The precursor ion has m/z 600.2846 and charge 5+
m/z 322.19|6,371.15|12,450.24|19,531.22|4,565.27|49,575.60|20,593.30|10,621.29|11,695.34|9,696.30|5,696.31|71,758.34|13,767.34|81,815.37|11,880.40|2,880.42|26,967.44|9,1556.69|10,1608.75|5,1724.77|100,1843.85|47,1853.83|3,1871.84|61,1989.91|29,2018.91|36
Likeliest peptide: PASDLHHPFHLHGYDFFVIAMDQFR
Confidence in the match: 99%
Chemical formula: C141H193N37O35S; Calculated monoisotopic mass: 2996.4181 Da; Error: -10.5 ppm; Explained intensity: 88%; Cleavages seen: 13 of 24; Protein match: Laccase BP76 (A0A0S3AND7); Precursor neutral mass: 2996.387 Da; Specificity: one end was not made by the enzyme
Interpreted peaks: 322.19 is y2, 371.15 is b4, 450.24 is y3, 565.27 is y4, 575.60 is b15+++, 593.30 is a6, 621.29 is b6, 695.34 is b12++, 696.31 is y5, 758.34 is b7, 767.34 is y6, 880.42 is y7, 1724.77 is b15, 1843.85 is a16, 1853.83 is b16-H2O, 1871.84 is b16, 2018.91 is b17

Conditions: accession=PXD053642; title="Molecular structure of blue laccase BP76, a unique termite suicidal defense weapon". Organism of origin: Neocapritermes taracua. The sample: material: purified blue laccase BP76 protein; extract: LysC and trypsin digest. Protein digestion was performed with trypsin. Note that the instrument was timsTOF SCP.